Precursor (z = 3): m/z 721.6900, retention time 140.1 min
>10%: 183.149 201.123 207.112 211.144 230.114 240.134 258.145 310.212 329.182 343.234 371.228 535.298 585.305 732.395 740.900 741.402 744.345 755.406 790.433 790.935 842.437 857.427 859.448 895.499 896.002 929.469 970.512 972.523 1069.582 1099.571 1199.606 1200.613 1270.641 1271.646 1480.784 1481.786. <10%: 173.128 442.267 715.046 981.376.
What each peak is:
  230.114 b3
  329.182 b4
  442.267 b5
  585.305 y5
  755.406 y7
  842.437 y8
  929.469 y9
Suggested sequence: SAAVITQLGDDYSSGLGSFFK (confidence 90%)
Formula: C97H147N23O33
Monoisotopic mass: 2162.0532 Da
Precursor mass error: -2.3 ppm
Intensity explained: 10%
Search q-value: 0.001
Stretches of unproven order: S1-A3, T6-Y12, G15-L16, G17-K21

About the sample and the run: Study of urolithin metabolism by gut Enterocloster species. Cultures of E. asparagiformis, E. citroniae and E. pacaense were treated with urolithin M6 or DMSO vehicle, and untargeted proteomics was used to find proteins induced by the urolithin, leading to a 10-hydroxy urolithin dehydroxylase operon (uxd). Sample conditions: material: cell lysate; treatment: vehicle (DMSO); time: 4 h. Digestion of the proteins employed trypsin. Recorded on Orbitrap Fusion.